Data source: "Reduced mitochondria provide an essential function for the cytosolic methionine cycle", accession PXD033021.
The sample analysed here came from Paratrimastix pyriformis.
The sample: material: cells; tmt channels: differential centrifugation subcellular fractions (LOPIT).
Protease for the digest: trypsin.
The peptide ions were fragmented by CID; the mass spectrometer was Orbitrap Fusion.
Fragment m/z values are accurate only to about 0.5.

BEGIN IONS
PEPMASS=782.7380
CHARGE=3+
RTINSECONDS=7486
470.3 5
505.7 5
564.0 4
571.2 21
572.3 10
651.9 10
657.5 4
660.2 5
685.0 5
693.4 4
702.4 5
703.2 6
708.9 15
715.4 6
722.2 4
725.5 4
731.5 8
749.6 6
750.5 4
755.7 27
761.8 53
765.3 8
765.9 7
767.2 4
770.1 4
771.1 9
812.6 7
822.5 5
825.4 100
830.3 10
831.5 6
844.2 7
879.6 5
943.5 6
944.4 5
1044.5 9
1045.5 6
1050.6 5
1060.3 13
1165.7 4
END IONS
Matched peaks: y6 at 660.2, y7 at 731.5, y8 at 830.3, y9 at 943.5, y10 at 1044.5, y13²⁺ at 722.2, b8 at 1165.7, b9²⁺ at 651.9, b10²⁺ at 702.4, b13²⁺ at 844.2, b14²⁺ at 879.6, y5-H2O at 571.2, y5-H2O iso1 at 572.3, y10 iso1 at 1045.5
Suggested sequence: (+229.16)-M(+15.99)ILADDNFHTIVAAVEEGR, probability 0.90
Mods: a TMT 6/10/11-plex tag on the N-terminus and oxidation on M1; Chemical formula: C99[13C]4H165N26[15N]O33S; Calculated monoisotopic mass: 2345.1888 Da; Precursor error: +1.4 ppm; Explained intensity: 26%; Bonds covered: 8 of 18; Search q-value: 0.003; Protein's organism: Paratrimastix pyriformis; Measured neutral mass: 2345.192 Da; Residues whose order the peaks leave open: M1-D6, N7-F8, V15-R19